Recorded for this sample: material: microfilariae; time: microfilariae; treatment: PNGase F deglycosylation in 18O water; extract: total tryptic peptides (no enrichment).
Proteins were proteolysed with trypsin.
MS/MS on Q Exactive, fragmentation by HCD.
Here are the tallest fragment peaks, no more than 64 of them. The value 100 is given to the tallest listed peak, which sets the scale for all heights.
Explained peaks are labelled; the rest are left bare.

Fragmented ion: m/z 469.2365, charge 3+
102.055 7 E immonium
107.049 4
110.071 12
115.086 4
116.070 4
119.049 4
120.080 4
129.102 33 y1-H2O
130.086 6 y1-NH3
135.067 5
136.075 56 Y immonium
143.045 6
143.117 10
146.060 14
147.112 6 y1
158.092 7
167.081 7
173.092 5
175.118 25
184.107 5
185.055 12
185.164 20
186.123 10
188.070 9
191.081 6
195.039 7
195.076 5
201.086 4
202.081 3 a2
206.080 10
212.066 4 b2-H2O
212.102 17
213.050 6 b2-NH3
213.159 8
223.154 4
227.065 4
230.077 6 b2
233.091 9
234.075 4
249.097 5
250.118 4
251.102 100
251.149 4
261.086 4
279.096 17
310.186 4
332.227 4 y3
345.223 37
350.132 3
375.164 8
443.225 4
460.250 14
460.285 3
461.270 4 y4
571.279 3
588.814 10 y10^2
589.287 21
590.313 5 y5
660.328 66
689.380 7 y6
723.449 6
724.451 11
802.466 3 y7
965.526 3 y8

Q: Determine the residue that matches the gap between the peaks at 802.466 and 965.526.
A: Observed 163.060, residue mass 163.063, matched to tyrosine (Y).

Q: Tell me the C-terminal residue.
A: Lysine [K].

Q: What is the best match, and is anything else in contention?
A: DNPNYIVEEGKK
P(correct): 0.99
Alternative assignments: n/a